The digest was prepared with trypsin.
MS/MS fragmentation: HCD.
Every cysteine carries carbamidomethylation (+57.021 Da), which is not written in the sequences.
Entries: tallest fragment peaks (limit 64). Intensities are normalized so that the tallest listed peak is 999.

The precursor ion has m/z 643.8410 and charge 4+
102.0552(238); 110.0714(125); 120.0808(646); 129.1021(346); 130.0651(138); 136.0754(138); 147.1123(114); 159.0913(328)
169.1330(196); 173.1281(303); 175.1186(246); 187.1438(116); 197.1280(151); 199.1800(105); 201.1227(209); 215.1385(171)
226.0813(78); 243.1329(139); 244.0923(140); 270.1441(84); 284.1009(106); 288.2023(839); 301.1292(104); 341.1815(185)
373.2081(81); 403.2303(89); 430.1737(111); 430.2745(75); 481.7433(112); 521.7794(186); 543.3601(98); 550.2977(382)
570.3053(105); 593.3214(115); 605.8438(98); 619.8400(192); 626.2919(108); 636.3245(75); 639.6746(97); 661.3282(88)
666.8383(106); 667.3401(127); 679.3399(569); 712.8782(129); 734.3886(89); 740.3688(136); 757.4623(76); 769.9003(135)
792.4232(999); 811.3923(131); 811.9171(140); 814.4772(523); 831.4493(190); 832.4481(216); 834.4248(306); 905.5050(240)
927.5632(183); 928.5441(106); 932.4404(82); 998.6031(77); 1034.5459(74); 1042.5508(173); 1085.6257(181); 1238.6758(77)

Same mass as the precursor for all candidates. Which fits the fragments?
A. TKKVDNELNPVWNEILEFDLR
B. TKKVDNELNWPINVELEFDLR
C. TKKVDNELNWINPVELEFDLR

A, sequence TKKVDNELNPVWNEILEFDLR. Matched fragment ions of the b and y series: 16 for A, 8 for B and 8 for C.

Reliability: confident, 99%
Fragment assignments:
E immonium: 102.0552
F immonium: 120.0808
W immonium: 159.0913
int PV-CO: 169.1330
y1: 175.1186
int PV: 197.1280
int EL-CO: 215.1385
int NE-H2O: 226.0813
int EL: 243.1329
int NE: 244.0923
y2: 288.2023
int WN: 301.1292
y3: 403.2303
int WNE: 430.1737
b9++: 521.7794
y4: 550.2977
b10++: 570.3053
b11++: 619.8400
int PVWNE: 626.2919
y5-H2O: 661.3282
y5: 679.3399
b12++: 712.8782
b13++: 769.9003
y6: 792.4232
b14++: 834.4248
y7: 905.5050
y8: 1034.5459
b9: 1042.5508
b11: 1238.6758